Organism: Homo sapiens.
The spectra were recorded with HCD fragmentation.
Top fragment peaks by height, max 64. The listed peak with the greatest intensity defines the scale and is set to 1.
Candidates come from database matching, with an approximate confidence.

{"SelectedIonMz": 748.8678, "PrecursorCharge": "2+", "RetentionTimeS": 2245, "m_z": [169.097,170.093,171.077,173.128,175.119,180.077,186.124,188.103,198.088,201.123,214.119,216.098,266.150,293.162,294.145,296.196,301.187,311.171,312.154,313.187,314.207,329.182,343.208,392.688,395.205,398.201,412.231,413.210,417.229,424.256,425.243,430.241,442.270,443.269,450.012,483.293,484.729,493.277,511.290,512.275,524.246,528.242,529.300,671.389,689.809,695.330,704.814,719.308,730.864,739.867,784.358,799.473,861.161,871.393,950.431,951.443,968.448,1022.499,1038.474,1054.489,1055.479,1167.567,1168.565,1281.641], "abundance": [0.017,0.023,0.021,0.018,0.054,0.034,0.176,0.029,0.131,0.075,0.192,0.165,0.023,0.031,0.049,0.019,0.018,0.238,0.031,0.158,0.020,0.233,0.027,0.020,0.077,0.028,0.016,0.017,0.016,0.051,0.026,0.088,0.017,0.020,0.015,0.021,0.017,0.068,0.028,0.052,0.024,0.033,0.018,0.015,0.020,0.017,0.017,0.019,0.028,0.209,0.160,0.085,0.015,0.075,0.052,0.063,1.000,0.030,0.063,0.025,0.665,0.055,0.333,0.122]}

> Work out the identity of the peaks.
y1+ = 175.119 | y3+ = 395.205 | y4+ = 524.246 | y6+ = 784.358 | y6++ = 392.688 | y7+ = 871.393 | y8+ = 968.448 | y8++ = 484.729 | y9+ = 1055.479 | y9++ = 528.242 | y10+ = 1168.565 | y11+ = 1281.641 | b2+ = 216.098 | b3+ = 329.182 | b4+ = 442.270 | b5+ = 529.300 | y8-H2O+ = 950.431 | b2-H2O+ = 198.088 | b3-H2O+ = 311.171 | b3-NH3+ = 312.154 | b4-H2O+ = 424.256 | b4-NH3+ = 425.243 | b5-H2O+ = 511.290 | b5-NH3+ = 512.275 | a2+ = 188.103 | a3+ = 301.187 | precursor-H2O++ = 739.867 | int(SI-CO) = 173.128 | int(SI) = 201.123 | int(SIL-H2O) = 296.196 | int(SIL) = 314.207 | y8-H2O+ isotope = 951.443

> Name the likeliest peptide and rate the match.
QSILSPSPYEGYR
Conf.: strong, 90%